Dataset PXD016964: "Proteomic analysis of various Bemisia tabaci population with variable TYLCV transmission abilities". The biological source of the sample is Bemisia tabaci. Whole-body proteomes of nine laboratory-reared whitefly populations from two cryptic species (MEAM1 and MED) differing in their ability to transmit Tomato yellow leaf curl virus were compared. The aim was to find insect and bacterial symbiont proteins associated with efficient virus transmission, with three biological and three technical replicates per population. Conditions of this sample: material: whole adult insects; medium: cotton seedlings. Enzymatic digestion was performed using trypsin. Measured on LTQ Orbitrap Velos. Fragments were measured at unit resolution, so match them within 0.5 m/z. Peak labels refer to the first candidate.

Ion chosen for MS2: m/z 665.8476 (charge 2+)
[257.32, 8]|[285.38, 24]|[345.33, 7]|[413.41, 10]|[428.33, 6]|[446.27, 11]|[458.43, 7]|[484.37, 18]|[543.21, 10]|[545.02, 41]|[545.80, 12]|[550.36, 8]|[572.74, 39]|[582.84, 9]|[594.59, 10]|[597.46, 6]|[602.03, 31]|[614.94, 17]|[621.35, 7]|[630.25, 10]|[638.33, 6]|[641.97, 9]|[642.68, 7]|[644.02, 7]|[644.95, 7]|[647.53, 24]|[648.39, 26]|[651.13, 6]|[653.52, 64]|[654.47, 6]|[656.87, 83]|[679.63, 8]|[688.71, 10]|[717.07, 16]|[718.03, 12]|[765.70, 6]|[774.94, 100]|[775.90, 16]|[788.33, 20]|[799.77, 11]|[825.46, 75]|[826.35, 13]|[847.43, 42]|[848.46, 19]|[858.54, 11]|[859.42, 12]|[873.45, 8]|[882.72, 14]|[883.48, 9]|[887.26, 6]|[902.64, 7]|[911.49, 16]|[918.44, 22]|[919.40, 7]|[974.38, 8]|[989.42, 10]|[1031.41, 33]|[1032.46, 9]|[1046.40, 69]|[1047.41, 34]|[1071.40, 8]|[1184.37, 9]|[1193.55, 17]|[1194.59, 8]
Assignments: 656.87 [precursor-H2O++] | 572.74 [y11++] | 1031.41 [y10] | 788.33 [y7] | 859.42 [y8] | 543.21 [b6] | 630.25 [b7] | 1032.46 [y10 M+1] | 1184.37 [b12] | 974.38 [y9] | 1071.40 [b11] | 887.26 [b9]
Proposed peptides:
- DAIGDASEQAILK, 90%
- HFGAAPYEIGIR, 5%
The fragments do not clearly separate these candidates.
Share of listed intensity explained: 21%
Bond coverage: 9 of 12
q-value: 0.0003
From protein: Sodium/potassium-transporting ATPase subunit alpha (BEMITA_LOCUS8953, A0A9P0F580)